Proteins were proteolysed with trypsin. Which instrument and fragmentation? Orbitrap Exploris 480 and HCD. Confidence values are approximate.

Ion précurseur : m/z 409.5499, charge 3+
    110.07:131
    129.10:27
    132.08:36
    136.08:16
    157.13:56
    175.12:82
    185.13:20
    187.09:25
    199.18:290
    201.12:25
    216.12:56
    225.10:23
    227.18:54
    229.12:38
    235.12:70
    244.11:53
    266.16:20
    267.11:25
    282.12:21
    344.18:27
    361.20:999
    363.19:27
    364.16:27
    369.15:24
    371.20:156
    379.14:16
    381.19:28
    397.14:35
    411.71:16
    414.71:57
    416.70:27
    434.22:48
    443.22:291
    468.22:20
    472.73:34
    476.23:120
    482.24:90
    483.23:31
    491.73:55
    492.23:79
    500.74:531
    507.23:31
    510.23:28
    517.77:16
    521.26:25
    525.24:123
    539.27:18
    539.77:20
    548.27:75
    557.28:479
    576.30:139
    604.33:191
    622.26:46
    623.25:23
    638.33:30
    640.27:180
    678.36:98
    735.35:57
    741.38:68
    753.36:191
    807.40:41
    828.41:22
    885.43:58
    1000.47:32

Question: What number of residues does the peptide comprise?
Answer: The peptide is 10 residues long.

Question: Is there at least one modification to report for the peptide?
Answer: The answer is no.

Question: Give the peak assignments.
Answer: y2 (361.20), y8^2 (500.74), y9^2 (557.28), y7^2 (443.22), a2 (199.18), y4 (604.33), y5^2 (371.20), immonium H (110.07), y3 (476.23), y1 (175.12), y8-NH3^2 (492.23), y9-H2O^2 (548.27), y5 (741.38), y7 (885.43), y6^2 (414.71), y8-H2O^2 (491.73), b2 (227.18), y7-H2O^2 (434.22), internal-LD (229.12), y8 (1000.47), internal-HKD (381.19), y2-NH3 (344.18), internal-LD-CO (201.12), internal-SH (225.10), y6 (828.41), internal-GSH (282.12), internal-HK (266.16), internal-SHKD (468.22)

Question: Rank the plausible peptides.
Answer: ILDGSHKDWR (confidence 0.99)

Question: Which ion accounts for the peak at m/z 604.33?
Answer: m/z 604.33 is identified as y4, representing the last 4 residues (KDWR), charge 1+.

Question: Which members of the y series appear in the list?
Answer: y1, y2, y3, y4, y5, y6, y7, y8 and y9.

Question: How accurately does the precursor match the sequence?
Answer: Using the theoretical m/z of 409.5474, one obtains an error of +6.1 ppm.